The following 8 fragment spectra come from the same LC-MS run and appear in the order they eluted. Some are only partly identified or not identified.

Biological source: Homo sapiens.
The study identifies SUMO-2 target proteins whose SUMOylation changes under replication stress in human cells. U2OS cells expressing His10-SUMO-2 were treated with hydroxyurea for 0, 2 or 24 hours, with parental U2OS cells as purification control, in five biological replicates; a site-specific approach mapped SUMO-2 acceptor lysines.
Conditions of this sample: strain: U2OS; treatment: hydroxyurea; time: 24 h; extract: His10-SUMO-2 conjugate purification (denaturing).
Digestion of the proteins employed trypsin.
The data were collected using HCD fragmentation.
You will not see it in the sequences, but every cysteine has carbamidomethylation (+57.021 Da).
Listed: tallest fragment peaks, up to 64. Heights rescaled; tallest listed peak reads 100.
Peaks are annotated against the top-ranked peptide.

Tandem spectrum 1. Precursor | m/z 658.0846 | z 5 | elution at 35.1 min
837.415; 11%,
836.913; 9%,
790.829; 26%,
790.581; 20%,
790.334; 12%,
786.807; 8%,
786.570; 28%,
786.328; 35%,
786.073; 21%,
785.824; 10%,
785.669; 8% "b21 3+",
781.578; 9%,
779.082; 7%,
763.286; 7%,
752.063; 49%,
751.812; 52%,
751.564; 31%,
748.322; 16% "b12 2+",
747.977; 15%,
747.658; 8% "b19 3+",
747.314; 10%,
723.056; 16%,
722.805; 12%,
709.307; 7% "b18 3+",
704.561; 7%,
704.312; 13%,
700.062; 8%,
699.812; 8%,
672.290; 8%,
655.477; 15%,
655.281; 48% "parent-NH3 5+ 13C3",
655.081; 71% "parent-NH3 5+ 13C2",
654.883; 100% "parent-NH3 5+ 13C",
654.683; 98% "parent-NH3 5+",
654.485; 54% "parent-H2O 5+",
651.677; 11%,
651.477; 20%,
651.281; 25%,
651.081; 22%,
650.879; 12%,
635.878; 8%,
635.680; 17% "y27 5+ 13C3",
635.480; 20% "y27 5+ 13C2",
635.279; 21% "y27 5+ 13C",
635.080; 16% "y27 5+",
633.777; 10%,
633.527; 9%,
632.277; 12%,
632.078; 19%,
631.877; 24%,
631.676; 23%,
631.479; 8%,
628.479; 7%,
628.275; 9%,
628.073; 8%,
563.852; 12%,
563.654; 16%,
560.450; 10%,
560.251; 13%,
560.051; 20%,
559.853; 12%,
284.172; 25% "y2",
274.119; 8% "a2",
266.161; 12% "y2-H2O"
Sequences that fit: {"DWGDHGRREDDRSWQGTADGGMMDRDHK": "weak, 60%"}

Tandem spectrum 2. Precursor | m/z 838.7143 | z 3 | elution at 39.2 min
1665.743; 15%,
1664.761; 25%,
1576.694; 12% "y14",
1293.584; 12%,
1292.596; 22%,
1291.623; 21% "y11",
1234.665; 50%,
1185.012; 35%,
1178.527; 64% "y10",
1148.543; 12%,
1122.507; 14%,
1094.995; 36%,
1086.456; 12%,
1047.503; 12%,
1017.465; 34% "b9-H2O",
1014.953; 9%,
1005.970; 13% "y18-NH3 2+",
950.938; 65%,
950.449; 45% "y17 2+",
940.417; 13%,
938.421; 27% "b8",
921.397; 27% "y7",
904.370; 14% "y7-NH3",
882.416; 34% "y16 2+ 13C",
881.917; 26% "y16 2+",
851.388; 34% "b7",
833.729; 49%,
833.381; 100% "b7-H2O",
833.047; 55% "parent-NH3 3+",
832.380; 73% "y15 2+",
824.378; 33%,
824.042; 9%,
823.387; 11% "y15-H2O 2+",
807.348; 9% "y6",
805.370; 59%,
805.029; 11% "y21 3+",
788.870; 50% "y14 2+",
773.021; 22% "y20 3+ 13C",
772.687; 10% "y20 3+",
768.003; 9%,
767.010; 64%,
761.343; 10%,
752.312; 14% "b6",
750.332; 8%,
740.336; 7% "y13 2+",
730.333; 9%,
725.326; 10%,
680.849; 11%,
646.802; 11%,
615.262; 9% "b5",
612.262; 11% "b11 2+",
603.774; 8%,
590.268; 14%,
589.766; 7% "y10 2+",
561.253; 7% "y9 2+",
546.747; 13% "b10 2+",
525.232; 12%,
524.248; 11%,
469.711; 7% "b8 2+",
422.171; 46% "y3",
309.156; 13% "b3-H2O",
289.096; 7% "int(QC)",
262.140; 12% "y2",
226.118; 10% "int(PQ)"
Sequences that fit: {"TPQCQHVSPGMLGSINRNDCDK": "very strong, 99%"}
Formula: C100H164N34O36S3
Mass error: +0.0 ppm
Explained intensity: 57%
Source protein: Mis18-binding protein 1 (MIS18BP1, Q6P0N0)

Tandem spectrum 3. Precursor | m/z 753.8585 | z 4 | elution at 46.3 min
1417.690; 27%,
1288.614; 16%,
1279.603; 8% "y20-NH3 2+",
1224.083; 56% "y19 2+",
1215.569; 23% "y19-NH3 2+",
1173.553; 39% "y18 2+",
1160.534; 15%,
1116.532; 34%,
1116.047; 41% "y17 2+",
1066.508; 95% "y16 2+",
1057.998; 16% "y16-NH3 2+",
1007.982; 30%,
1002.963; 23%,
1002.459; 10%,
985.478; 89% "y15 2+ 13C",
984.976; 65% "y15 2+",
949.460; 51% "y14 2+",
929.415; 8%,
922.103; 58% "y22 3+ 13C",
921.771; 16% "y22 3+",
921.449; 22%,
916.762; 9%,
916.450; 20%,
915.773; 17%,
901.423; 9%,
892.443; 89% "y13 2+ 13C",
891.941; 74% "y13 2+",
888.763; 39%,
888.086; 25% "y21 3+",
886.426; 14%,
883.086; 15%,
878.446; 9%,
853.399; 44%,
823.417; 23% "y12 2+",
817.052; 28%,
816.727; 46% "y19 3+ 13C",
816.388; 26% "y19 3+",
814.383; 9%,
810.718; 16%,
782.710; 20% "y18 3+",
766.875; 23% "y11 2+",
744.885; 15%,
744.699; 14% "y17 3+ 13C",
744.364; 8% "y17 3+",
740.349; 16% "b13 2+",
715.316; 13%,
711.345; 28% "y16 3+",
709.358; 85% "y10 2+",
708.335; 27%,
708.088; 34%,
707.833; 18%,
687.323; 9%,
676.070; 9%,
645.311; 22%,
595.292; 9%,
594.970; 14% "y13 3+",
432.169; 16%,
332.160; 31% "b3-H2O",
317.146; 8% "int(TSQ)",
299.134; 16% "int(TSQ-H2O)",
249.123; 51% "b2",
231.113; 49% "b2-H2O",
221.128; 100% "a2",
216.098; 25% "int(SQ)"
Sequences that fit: {"FTTSQTDVYADHLDWHYRQNRTEK with an M+1 precursor": "strong, 90%"}
Formula: C132H191N39O43
Explained intensity: 69%
Source protein: Pre-mRNA cleavage complex 2 protein Pcf11 (PCF11, O94913)

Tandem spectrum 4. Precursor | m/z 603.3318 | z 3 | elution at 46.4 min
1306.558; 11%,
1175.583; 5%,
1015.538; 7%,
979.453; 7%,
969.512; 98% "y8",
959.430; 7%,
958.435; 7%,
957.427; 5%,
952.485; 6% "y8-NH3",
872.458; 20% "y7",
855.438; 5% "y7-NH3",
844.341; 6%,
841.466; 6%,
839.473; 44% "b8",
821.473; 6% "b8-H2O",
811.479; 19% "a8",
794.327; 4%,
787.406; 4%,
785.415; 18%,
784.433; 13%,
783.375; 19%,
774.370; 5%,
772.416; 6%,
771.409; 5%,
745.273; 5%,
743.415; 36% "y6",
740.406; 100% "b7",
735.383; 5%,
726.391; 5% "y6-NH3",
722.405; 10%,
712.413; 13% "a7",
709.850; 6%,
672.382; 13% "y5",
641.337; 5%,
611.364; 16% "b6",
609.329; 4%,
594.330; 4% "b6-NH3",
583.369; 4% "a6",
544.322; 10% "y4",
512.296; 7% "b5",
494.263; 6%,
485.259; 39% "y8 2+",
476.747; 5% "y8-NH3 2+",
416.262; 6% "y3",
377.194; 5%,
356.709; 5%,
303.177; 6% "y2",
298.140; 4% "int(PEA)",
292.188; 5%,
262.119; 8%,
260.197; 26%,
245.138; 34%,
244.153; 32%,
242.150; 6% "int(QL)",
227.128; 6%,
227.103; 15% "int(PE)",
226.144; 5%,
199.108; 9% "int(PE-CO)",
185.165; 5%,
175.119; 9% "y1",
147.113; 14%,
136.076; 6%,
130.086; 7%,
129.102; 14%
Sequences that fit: {"GRQLGVEVPEAQQLQR": "very strong, 99%"}
Formula: C76H130N26O25
Mass error: +1.9 ppm
Explained intensity: 59%
Source protein: Lysine-specific demethylase 5C (KDM5C, P41229)

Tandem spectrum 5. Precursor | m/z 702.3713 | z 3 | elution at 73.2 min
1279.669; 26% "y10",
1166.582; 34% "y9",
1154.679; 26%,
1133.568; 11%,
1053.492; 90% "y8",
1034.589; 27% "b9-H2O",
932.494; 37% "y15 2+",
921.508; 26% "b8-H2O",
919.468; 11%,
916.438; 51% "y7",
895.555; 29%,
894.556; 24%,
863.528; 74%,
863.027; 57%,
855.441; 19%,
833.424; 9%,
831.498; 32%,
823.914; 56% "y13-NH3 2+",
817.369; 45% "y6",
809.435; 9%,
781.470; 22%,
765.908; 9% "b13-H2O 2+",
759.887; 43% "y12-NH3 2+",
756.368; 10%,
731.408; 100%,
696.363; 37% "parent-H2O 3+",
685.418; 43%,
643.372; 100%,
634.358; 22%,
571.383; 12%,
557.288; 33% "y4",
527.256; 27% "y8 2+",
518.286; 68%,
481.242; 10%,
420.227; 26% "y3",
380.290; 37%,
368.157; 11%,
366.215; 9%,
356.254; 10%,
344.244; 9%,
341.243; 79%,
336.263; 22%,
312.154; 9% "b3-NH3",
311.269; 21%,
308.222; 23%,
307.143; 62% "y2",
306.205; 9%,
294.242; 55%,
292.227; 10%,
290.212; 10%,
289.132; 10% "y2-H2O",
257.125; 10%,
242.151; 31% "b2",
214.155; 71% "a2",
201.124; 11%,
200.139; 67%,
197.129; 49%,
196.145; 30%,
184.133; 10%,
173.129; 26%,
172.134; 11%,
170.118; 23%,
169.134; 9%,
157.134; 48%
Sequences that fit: {"QISLQQQLIHVMEHICK": "very strong, 99%"}
Formula: C91H153N27O26S2
Mass error: -0.0 ppm
Explained intensity: 37%
Source protein: RecQ-like DNA helicase BLM (BLM, P54132)

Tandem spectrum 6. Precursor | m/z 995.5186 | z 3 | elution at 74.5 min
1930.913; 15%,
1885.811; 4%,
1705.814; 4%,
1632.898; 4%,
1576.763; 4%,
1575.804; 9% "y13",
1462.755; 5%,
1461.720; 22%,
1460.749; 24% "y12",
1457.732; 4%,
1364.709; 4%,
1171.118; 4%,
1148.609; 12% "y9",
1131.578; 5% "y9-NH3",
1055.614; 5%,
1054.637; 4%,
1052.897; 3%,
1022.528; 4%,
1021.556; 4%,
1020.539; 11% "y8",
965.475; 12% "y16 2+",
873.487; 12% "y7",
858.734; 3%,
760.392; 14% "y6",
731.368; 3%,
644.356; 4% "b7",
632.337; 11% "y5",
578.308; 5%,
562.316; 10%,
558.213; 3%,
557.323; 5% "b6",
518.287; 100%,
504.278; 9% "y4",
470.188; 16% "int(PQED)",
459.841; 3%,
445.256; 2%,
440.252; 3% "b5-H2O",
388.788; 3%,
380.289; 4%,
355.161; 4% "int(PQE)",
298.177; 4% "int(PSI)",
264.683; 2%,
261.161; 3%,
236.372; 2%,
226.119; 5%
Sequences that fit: {"LVSSAVSPSIIPQEDPSQQFLQQSLER with an M+1 precursor": "weak, 50%", "LVSSAVSPSIIPQEDPSQ(deam)QFLQQSLER": "weak, 40%"}
Deamidation and a 13C precursor both add about 1 Da.
Source protein: Integrator complex subunit 4 (INTS4, Q96HW7)

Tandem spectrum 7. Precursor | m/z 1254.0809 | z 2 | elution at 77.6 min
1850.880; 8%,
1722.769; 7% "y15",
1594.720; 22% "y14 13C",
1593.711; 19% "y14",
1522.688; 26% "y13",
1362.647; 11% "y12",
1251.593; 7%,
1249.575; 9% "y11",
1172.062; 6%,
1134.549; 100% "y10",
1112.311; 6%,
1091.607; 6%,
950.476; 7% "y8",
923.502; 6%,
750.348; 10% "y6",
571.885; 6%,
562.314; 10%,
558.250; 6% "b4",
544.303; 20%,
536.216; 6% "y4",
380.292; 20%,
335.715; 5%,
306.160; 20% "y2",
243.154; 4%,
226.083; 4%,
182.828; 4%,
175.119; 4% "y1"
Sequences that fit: {"WLEEVQQ(deam)ACLDPSSLTLDDMR": "moderate, 65%", "WLEEVQQACLDPSSLTLDDMR with an M+1 precursor": "very weak, 25%", "WLEEVQ(deam)QACLDPSSLTLDDMR": "very weak, 5%"}
Source protein: Lysine-specific demethylase 5B (KDM5B, Q9UGL1)

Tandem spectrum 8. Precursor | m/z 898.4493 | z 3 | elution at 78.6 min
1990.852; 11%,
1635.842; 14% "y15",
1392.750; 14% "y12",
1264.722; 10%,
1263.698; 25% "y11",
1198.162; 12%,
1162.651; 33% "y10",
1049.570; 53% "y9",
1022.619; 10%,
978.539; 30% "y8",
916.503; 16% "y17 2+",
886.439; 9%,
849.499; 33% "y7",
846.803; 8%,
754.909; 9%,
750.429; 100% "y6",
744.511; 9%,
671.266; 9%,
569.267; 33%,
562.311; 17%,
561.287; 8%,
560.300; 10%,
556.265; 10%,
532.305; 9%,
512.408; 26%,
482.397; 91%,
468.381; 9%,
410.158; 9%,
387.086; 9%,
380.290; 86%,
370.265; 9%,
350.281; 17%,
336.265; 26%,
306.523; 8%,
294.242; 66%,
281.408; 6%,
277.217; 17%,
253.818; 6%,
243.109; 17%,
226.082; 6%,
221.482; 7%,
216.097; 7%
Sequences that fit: {"(carb)-MNQNTTEPVAATETLAEVPEHVLR": "strong, 90%"}
Formula: C113H185N33O41S
Mass error: +5.0 ppm
Explained intensity: 35%
Source protein: PR domain zinc finger protein 2 (PRDM2, Q13029)